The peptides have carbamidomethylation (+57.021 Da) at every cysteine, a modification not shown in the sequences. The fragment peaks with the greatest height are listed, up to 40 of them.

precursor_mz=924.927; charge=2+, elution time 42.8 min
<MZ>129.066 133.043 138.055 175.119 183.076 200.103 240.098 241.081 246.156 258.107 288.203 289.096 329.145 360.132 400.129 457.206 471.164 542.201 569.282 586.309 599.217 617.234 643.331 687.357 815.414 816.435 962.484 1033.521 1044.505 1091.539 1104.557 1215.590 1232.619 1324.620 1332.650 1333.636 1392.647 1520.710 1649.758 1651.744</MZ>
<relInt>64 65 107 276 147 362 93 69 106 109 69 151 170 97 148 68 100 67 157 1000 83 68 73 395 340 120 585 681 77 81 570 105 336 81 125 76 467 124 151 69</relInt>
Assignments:
ion	m/z
immonium C(cam)	133.043
y1	175.119
b2-NH3	183.076
b2	200.103
int(QE-H2O)	240.098
y2	246.156
int(QE)	258.107
int(QC)	289.096
b3	329.145
int(CQA)	360.132
b4	457.206
y5-NH3	569.282
y5	586.309
b5	617.234
y6	687.357
y7	815.414
y8	962.484
y9	1033.521
y10	1104.557
y11-NH3	1215.590
y11	1232.619
y12	1392.647
y13	1520.710
y14	1649.758
Peptide: AQEQCQAAFQTPGWAR, 99%
Modifications: only the fixed ones | Formula: C79H117N25O25S | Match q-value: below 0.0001

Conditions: The origin of the sample is Ovis aries. Recorded for this sample: strain: hair sheep. The sample was digested using trypsin. Spectra from Q Exactive Plus.